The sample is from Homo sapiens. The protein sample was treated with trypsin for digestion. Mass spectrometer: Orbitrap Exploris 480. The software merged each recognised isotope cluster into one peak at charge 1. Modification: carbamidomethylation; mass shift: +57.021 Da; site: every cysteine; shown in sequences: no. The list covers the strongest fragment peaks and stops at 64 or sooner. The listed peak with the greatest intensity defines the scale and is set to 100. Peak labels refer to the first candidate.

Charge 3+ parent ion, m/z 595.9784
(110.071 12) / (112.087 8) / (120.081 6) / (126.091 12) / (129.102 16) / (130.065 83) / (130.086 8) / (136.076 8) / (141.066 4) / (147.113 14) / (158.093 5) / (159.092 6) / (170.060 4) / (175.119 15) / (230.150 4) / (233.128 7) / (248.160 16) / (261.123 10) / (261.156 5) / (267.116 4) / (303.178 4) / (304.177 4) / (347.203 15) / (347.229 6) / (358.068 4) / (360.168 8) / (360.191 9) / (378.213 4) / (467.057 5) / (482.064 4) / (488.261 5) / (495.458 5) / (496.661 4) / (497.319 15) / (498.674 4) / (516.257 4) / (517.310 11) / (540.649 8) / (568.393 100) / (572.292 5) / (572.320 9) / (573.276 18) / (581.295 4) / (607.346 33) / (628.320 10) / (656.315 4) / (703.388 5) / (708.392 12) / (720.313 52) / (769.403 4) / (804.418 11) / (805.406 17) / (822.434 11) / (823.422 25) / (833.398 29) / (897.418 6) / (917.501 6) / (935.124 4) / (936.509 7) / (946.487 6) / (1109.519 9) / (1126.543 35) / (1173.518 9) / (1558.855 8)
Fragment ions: H immonium at 110.071, y1-H2O at 129.102, y1-NH3 at 130.086, Y immonium at 136.076, y1 at 147.113, a2 at 158.093, y2-H2O at 230.150, y2 at 248.160, y5^2 at 304.177, y3 at 347.229, b7-H2O^2 at 360.168, PYV internal at 360.191, b4-H2O at 378.213, b5-NH3 at 516.257, b6-H2O at 572.292, b6-NH3 at 573.276, b11-H2O^2 at 581.295, y5 at 607.346, y6 at 708.392, b7-NH3 at 720.313, y7-H2O at 805.406, y7 at 823.422, b8-NH3 at 833.398, y8 at 936.509, b9-NH3 at 946.487
Call: QGPLHGM[+15.9949]LIN[+0.9840]TPYVTK [high, 85%] or something else [very low, 15%]
Mods: oxidation on M7 and deamidation on N10
Elemental formula: C80H128N20O24S
Calculated mass: 1784.9131 Da
Mass error: +0.1 ppm
Bond coverage: 7 of 15
Neutral mass: 1784.913 Da
Stretches of unproven order: Q1-L8, P12-Y13